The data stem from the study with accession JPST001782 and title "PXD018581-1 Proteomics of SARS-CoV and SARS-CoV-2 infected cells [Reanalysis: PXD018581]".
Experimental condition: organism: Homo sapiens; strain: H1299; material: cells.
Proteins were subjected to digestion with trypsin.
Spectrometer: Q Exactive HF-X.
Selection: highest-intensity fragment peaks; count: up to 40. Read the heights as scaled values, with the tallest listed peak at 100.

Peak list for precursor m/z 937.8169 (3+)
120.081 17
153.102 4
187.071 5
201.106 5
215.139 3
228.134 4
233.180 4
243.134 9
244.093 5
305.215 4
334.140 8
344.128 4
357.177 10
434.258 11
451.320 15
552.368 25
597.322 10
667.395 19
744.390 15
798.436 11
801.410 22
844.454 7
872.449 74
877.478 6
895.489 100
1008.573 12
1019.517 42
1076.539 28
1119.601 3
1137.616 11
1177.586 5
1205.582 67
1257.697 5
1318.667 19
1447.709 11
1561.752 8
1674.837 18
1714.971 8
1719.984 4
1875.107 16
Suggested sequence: [TMTpro]-EYFGAFGEIENIELPMDTK[TMTpro] 0.99
PTMs: a TMTpro tag on the N-terminus and a TMTpro tag on K19; Chemical formula: C116[13C]14H197N23[15N]4O39S; Calculated mass: 2810.4334 Da; Bond coverage: 18 of 18; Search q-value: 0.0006
Explained peaks:
120.081 17 imm. F
153.102 4 unknown
187.071 5 internal GE
201.106 5 unknown
215.139 3 internal EI-CO
228.134 4 internal NI
233.180 4 unknown
243.134 9 internal EI
244.093 5 internal EN
305.215 4 whole tag
334.140 8 internal FGE
344.128 4 internal PMD
357.177 10 internal IEN
434.258 11 b1+
451.320 15 y1+
552.368 25 y2+
597.322 10 b2+
667.395 19 y3+
744.390 15 b3+
798.436 11 y4+
801.410 22 b4+
844.454 7 a5+
872.449 74 b5+
877.478 6 y5-H2O+
895.489 100 y5+
1008.573 12 y6+
1019.517 42 b6+
1076.539 28 b7+
1119.601 3 y7-H2O+
1137.616 11 y7+
1177.586 5 a8+
1205.582 67 b8+
1257.697 5 unknown
1318.667 19 b9+
1447.709 11 b10+
1561.752 8 b11+
1674.837 18 b12+
1714.971 8 unknown
1719.984 4 unknown
1875.107 16 unknown